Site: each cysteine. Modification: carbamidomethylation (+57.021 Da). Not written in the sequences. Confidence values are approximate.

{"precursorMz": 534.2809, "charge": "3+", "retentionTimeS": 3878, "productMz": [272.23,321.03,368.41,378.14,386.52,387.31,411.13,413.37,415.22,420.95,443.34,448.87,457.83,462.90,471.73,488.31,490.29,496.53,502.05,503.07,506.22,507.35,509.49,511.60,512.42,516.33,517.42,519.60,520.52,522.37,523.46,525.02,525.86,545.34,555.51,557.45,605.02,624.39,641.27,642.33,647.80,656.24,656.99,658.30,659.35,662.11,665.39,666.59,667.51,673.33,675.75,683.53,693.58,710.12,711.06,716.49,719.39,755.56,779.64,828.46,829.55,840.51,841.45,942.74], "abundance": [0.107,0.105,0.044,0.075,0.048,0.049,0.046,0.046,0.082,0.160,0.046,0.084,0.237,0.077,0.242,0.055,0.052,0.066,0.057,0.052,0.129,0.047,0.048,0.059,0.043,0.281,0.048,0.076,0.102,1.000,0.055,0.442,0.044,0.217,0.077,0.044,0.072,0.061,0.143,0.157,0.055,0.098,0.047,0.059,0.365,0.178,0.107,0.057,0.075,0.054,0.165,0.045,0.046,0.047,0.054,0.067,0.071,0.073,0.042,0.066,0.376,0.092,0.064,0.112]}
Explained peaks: 272.23: y2 | 488.31: y4 | 545.34: y5 | 659.35: y6 | 443.34: y8^2 | 675.75: y12^2 | 716.49: b6 | 829.55: b7 | 415.22: b7^2 | 942.74: b8 | 471.73: b8^2 | 557.45: b10^2 | 665.39: b12^2 | 641.27: y6-H2O | 642.33: y6-NH3
Hits: {"YSDK[Label:13C(6)15N(2)]ITLLNGTDSR[Label:13C(6)15N(4)]": "confident, 99%"}
Molecular formula: C55[13C]12H111N13[15N]6O25
Theoretical neutral mass: 1599.8223 Da
Bonds covered: 7 of 13
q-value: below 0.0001
Protein: Uncharacterized hydrolase SAV2581 (SAV2581, Q99R57)
Organism: Staphylococcus aureus

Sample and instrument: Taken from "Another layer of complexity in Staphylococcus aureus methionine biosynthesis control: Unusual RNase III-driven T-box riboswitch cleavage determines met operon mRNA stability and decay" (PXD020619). The biological source of the sample is Staphylococcus aureus subsp. aureus str. Newman. Cleavage enzyme: trypsin. Acquired with CID fragmentation. Fragment m/z values are accurate only to about 0.5.